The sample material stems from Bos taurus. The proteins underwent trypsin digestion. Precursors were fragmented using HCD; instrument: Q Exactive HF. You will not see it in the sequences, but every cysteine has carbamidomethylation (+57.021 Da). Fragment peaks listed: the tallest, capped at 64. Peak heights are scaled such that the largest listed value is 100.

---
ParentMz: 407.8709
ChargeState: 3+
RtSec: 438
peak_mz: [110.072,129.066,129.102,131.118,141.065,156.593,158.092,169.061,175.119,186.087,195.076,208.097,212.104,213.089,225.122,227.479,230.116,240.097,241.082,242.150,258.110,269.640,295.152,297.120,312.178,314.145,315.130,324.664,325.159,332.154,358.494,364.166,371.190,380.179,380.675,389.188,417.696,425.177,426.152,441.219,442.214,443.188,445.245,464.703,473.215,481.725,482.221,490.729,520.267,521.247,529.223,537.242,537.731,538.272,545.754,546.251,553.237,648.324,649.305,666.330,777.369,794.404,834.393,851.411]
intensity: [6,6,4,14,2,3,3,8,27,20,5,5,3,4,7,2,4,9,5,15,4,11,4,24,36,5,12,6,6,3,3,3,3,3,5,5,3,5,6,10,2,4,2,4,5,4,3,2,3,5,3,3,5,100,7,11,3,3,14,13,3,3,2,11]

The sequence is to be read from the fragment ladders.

From precursor m/z 407.8709 and charge 3+, the neutral mass comes to 1220.591 Da.

The y series is read from the C-terminus and starts from water plus a proton (19.018):
y1 175.119: +156.101 = R
y2 312.178: +137.059 = H
y3 441.219: +129.041 = E
y4 538.272: +97.053 = P
y5 666.330: +128.058 = Q
y7 851.411: +185.081 = a mass that would fit A + N, or G + Q
From the final y ion to the whole peptide (MH+): 370.19 = a stretch that the mass alone does not identify

Beginning at a proton (1.007), read the b ions from the N-terminus:
b2 242.150: +241.143 = a mass that would fit L/I + Q
b3 371.190: +129.040 = E

From these steps alone: {241.143}E{185.081}QPEHR.

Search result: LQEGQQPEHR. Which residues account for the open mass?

LQ accounts for the 241.143 gap (calc. 241.143).
GQ accounts for the 185.081 gap (calc. 185.080).
The peptide's calculated mass is 1220.590 Da.

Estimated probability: 99%
Ion assignments:
imm H	110.072
y2^2+	156.593
y1-NH3	158.092
y1	175.119
internal GQ	186.087
b2-NH3	225.122
internal QE-H2O	240.097
b2	242.150
internal QE	258.110
y4^2+	269.640
y2-NH3	295.152
internal QEG-H2O	297.120
y2	312.178
internal GQQ	314.145
internal QEG	315.130
y5-H2O^2+	324.664
y5-NH3^2+	325.159
b3	371.190
y6-NH3^2+	389.188
y7-NH3^2+	417.696
y3	441.219
internal QEGQ	443.188
y8-H2O^2+	481.725
y8-NH3^2+	482.221
y8^2+	490.729
y4-H2O	520.267
y4-NH3	521.247
y4	538.272
y9-H2O^2+	545.754
y9-NH3^2+	546.251
y5-H2O	648.324
y5-NH3	649.305
y5	666.330
y6-NH3	777.369
y7-NH3	834.393
y7	851.411